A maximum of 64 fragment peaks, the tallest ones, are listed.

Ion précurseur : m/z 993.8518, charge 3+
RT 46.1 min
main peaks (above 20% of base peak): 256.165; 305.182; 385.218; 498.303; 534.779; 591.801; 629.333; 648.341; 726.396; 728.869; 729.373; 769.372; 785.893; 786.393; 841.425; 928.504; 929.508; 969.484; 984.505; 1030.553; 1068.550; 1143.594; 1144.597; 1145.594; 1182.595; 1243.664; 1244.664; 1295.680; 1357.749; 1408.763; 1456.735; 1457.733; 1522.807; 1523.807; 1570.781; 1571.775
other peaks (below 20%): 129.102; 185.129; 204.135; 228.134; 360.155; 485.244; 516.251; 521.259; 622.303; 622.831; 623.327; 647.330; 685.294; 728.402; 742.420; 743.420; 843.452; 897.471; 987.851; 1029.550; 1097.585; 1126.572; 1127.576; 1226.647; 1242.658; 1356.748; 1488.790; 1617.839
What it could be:
#1 RLDIPMDQVNLLNPDFLSKFTSETGK with an M+1 precursor | 0.90
Formula: C132H212N34O42S
Theoretical neutral mass: 2977.5219 Da
Measured neutral mass: 2978.534 Da (M+1 peak)
Interpreted peaks: 498.303 (b4), 648.341 (b11(2+)), 729.373 (y13(2+) M+1), 1457.733 (y13 M+1), 1456.735 (y13), 728.869 (y13(2+)), 1244.664 (y11), 1182.595 (b10), 969.484 (b8), 591.801 (b10(2+)), 841.425 (b7), 385.218 (b3), 1068.550 (b9), 984.505 (y9), 534.779 (b9(2+)), 1295.680 (b11), 1523.807 (b13 M+1), 1571.775 (y14 M+1), 786.393 (y14(2+) M+1), 769.372 (y7), 726.396 (b6), 1522.807 (b13), 1408.763 (b12), 785.893 (y14(2+)), 305.182 (y3), 1570.781 (y14), 685.294 (int. PMDQVN), 622.303 (y6), 485.244 (b8(2+)), 129.102 (y1-H2O), 897.471 (y8), 1097.585 (y10), 204.135 (y2), 623.327 (y11(2+) M+1), 360.155 (int. PDF), 622.831 (y11(2+)), 521.259 (y5), 228.134 (int. QV), 1226.647 (y11-H2O)

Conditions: Biological source: Akkermansia muciniphila ATCC BAA-835. The sample: strain: MucT (ATCC BAA-835); material: cells; medium: basal medium; treatment: vehicle control; time: 21 h. Digestion: trypsin. The spectra come from Orbitrap Exploris 480, and fragmentation was by HCD.